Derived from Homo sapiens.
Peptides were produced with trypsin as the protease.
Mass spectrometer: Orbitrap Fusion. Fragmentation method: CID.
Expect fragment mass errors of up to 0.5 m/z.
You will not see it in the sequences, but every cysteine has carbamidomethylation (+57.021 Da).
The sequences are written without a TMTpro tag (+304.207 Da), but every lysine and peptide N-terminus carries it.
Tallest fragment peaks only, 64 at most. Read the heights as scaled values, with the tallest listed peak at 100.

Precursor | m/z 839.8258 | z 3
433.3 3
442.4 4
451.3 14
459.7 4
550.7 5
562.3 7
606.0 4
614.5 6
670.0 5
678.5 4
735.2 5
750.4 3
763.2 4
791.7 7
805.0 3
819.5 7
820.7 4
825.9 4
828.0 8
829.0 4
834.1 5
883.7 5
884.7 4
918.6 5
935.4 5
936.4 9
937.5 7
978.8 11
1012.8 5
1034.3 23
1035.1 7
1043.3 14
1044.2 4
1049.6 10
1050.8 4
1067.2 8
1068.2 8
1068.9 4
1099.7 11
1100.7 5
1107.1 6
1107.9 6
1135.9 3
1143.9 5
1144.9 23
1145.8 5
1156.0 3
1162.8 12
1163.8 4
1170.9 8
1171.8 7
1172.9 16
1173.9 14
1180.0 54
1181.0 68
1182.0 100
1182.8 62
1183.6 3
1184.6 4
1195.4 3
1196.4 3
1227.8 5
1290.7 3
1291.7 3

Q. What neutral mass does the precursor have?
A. Take the m/z, subtract 1.00728, multiply what remains by 3, and you get 2516.456 Da.

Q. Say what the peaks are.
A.
y1 +K: 451.3
y2 +K: 883.7
y4 +SE: 1099.7
y5 +Q: 1227.8
y7^2 +LQ: 735.2
y12^2: 978.8
y13^2 +E: 1043.3
b2 +QE: 562.3
b4 +ST: 750.4
b6 +SV: 936.4
b7 +L: 1049.6
b8 +L: 1162.8
b9 +Q: 1290.7
b5-H2O: 819.5
b13^2 or y13-H2O^2: 1034.3
b7 isotope: 1050.8
y4 isotope: 1100.7
b8 isotope: 1163.8

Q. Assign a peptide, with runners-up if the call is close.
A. QESTSVLLQQSEKK (99%)